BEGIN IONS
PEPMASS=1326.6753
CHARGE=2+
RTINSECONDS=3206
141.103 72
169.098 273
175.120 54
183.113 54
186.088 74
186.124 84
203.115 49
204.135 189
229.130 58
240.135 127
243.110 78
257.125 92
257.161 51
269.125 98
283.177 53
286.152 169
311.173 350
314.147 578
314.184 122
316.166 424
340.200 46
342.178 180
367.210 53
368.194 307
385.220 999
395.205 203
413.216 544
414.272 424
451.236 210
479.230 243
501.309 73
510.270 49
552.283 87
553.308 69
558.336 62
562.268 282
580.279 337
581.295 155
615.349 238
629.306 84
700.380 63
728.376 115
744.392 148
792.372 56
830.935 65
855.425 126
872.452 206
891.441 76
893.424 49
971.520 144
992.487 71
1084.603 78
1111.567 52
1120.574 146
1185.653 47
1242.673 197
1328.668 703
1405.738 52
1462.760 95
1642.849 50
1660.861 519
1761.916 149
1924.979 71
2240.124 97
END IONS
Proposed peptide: no reliable match

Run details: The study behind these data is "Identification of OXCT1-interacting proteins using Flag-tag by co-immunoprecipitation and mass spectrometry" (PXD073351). organism=Homo sapiens. Sample details: strain: Huh7; material: cells; extract: Flag immunoprecipitate, in-gel trypsin digest. Protease for the digest: trypsin. MS/MS on Q Exactive HF-X, fragmentation by HCD.